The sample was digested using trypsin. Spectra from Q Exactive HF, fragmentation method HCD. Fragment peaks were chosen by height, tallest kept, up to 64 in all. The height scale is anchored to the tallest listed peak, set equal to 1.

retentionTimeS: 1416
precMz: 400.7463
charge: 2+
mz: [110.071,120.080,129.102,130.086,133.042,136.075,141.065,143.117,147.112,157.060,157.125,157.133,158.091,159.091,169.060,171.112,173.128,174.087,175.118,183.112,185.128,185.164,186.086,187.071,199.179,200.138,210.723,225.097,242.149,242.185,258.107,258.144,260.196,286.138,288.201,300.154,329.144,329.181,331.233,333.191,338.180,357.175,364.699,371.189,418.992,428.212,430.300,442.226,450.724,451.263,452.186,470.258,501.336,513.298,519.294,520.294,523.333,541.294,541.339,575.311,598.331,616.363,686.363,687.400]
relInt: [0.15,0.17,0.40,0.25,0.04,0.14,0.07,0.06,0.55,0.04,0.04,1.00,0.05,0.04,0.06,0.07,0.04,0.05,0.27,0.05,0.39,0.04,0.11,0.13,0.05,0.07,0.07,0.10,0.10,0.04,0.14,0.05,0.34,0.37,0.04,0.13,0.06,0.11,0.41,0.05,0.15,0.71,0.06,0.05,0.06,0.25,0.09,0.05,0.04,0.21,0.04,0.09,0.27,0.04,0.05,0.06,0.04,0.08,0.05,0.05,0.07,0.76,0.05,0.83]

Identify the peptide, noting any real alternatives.
#1 LADAVAIK - 99%

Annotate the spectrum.
157.13: a2; 687.40: y7; 616.36: y6; 357.18: ADAV internal; 147.11: y1; 331.23: y3; 129.10: y1-H2O; 185.13: b2; 286.14: DAV internal; 260.20: y2; 501.34: y5; 130.09: y1-NH3; 258.11: ADA internal; 300.15: b3; 187.07: AD internal; 242.15: AVA internal; 430.30: y4; 470.26: b5; 541.29: b6; 171.11: AV internal; 143.12: AV-CO internal; 371.19: b4; 242.19: y2-H2O; 513.30: a6

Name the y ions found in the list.
y1, y2, y3, y4, y5, y6 and y7.

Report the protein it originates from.
Cytosolic non-specific dipeptidase-like isoform X1 (LOC116307316, A0A6P8J1E9, Actinia tenebrosa), residues 24 to 31.

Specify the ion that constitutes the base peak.
The peak at m/z 157.133 is the ion a2, which here means the first 2 residues (LA), charge 1+, minus CO.

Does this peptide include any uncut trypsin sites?
It has none.